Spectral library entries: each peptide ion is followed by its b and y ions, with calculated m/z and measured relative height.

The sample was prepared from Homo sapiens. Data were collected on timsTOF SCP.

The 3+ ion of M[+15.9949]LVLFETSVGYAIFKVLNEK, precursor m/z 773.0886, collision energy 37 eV
[
[261.127, 45] (b2)
[360.195, 33] (b3)
[473.279, 35] (b4)
[495.803, 4] (y8^2)
[503.282, 18] (y4)
[602.351, 22] (y5)
[620.348, 16] (b5)
[730.446, 33] (y6)
[749.390, 25] (b6)
[784.938, 42] (y14^2)
[877.514, 14] (y7)
[922.993, 29] (y16^2)
[979.535, 100] (y17^2)
[1224.699, 23] (y10)
]

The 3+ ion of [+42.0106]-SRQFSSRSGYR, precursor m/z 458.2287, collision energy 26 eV
[
[286.151, 33] (b2)
[319.672, 64] (y5^2)
[395.204, 70] (y3)
[406.704, 41] (y7^2)
[414.210, 29] (b3)
[446.225, 48] (b7^2)
[480.238, 39] (y8^2)
[482.236, 100] (y4)
[518.252, 56] (b9^2)
[544.268, 36] (y9^2)
[561.278, 37] (b4)
[599.784, 51] (b10^2)
[622.318, 25] (y10^2)
[648.310, 39] (b5)
[735.342, 27] (b6)
]

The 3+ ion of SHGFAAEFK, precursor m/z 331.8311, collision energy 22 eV
[
[294.181, 63] (y2)
[423.224, 74] (y3)
[429.188, 90] (b4)
[494.261, 100] (y4)
[500.225, 35] (b5)
]

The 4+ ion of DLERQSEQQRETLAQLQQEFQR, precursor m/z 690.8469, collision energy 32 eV
[
[418.206, 83] (y6^2)
[450.246, 39] (y3)
[579.289, 45] (y4)
[707.347, 50] (y5)
[729.353, 42] (b6)
[750.856, 59] (b12^2)
[807.398, 100] (b13^2)
[835.406, 68] (y6)
[842.916, 58] (b14^2)
[858.395, 42] (b7)
[906.945, 51] (b15^2)
[948.490, 56] (y7)
[963.487, 61] (b16^2)
[1027.517, 22] (b17^2)
]

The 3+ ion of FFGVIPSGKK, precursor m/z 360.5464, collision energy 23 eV
[
[332.229, 72] (y3)
[352.166, 100] (b3)
[419.261, 88] (y4)
[516.314, 75] (y5)
[629.398, 58] (y6)
[785.488, 50] (y8)
]

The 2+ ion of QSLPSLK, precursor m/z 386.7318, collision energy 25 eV
[
[216.098, 26] (b2)
[329.182, 7] (b3)
[347.229, 24] (y3)
[444.282, 100] (y4)
[513.267, 10] (b5)
[557.366, 21] (y5)
[644.398, 9] (y6)
]

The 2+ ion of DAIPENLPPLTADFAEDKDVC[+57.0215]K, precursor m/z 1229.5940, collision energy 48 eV
[
[397.208, 79] (b4)
[406.212, 20] (y3)
[640.294, 40] (b6)
[753.378, 60] (b7)
[1060.567, 100] (b10)
[1226.536, 56] (y10)
[1232.652, 92] (b12)
]